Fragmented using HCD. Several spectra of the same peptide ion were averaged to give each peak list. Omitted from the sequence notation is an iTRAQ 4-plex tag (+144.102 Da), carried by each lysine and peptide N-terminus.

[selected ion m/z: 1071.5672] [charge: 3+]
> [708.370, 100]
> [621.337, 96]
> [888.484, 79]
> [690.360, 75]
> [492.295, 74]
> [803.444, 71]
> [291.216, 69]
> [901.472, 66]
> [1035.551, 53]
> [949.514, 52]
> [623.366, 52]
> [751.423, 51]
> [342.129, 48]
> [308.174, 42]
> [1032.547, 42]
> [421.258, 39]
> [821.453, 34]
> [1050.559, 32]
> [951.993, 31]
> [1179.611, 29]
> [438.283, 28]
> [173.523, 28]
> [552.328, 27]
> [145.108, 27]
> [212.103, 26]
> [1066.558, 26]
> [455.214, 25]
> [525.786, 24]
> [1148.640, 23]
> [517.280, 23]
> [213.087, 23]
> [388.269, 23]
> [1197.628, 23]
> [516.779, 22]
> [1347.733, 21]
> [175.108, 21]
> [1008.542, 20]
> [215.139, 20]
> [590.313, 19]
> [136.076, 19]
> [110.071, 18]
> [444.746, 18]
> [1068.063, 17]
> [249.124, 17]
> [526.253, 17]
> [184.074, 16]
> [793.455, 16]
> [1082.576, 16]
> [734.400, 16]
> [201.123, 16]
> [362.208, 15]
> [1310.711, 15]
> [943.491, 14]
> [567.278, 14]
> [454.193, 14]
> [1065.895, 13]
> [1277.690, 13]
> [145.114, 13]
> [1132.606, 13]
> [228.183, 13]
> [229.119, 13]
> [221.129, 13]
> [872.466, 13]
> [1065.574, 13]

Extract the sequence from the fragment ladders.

The uncharged mass of the precursor at m/z 1071.5672 (3+) is 3211.680 Da.

Here is the y series, read from the C-terminus and starting from water plus a proton (19.018):
y1 291.216: +272.198 = K(+144.10)
y2 438.283: +147.067 = F
y3 552.328: +114.045 = N
y4 623.366: +71.038 = A
y5 751.423: +128.057 = Q
y6 888.484: +137.061 = H
y7 1035.551: +147.067 = F
y8 1148.640: +113.089 = L/I
y10 1347.733: +199.093 = tentatively A + Q, order unknown
Mass difference, last y ion to MH+: 1864.95 = an unresolved gap

b series, N-terminal residue first, counted from a proton (1.007):
b1 308.174: +307.167 = Y with the terminal +144.10
b2 421.258: +113.084 = L/I
b3 492.295: +71.037 = A
b4 621.337: +129.042 = E
b5 708.370: +87.033 = S
b6 821.453: +113.083 = L/I
b7 949.514: +128.061 = Q
b8 1050.559: +101.045 = T
b9 1197.628: +147.069 = F
b10 1310.711: +113.083 = L/I

The complement of y 1347.733 lies 555.25 from b 1310.711: an unresolved gap

Combined: YLAESLQTFL<gap 555.25><gap 199.093>LFHQANFK. These steps give only the mass of each gap. I and L are not distinguished.

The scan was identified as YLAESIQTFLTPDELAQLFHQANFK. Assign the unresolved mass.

555.25 = TPDEL (calculated 555.254)
199.093 = AQ (calculated 199.096)
Total: 3211.680 Da calculated, 3211.680 Da from the precursor.

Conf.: 99%
Labelled peaks:
110.071: H immonium
136.076: Y immonium
145.108: tag ion
201.123: SI internal
213.087: PD internal
215.139: LT internal
221.129: TF-CO internal
249.124: TF internal
291.216: y1
308.174: b1
342.129: PDE internal
362.208: TFL internal
421.258: b2
438.283: y2
444.746: y6(2+)
455.214: PDEL internal
492.295: b3
526.253: PDELA internal
552.328: y3
621.337: b4
623.366: y4
690.360: b5-H2O
708.370: b5
734.400: y5-NH3
751.423: y5
793.455: a6
803.444: b6-H2O
821.453: b6
888.484: y6
901.472: y14(2+)
943.491: y15-NH3(2+)
949.514: b7
951.993: y15(2+)
1008.542: y16(2+)
1032.547: b8-H2O
1035.551: y7
1050.559: b8
1065.574: p-H2O(3+)
1065.895: p-NH3(3+)
1132.606: y18(2+)
1148.640: y8
1179.611: b9-H2O
1197.628: b9
1310.711: b10
1347.733: y10